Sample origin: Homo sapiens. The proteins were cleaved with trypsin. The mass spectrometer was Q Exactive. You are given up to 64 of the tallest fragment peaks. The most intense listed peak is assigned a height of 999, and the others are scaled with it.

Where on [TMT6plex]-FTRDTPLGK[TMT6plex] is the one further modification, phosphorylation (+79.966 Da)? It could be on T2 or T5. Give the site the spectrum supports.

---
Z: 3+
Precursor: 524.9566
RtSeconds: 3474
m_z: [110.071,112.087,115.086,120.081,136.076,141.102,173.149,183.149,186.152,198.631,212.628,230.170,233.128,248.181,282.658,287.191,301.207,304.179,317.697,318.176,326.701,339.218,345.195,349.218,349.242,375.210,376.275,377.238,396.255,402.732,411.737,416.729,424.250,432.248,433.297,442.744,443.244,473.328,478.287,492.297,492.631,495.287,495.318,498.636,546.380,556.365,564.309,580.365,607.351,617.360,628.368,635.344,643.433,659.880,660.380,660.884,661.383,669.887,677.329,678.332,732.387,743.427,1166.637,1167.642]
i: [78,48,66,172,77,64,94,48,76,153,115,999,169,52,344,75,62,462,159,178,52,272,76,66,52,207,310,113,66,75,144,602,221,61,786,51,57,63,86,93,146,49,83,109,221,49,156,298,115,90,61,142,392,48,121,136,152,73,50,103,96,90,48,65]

The answer is T5, corresponding to [TMT6plex]-FTRDT[Phospho]PLGK[TMT6plex]. Ion evidence (b3++ at 317.697, b4++ at 375.210 and b2 at 478.287) fits T5, not T2.

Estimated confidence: confident, 99%
Peak labels: 112.087 [Imm-R-NH3] | 120.081 [Imm-F] | 230.170 [whole tag] | 317.697 [b3++] | 349.242 [a1] | 375.210 [b4++] | 376.275 [y1] | 377.238 [b1] | 416.729 [b5-H3PO4++] | 433.297 [y2] | 478.287 [b2] | 492.297 [p-H3PO4+++] | 492.631 [p-H3PO4+++ isotope] | 546.380 [y3] | 617.360 [b3-NH3] | 643.433 [y4] | 732.387 [b4-NH3]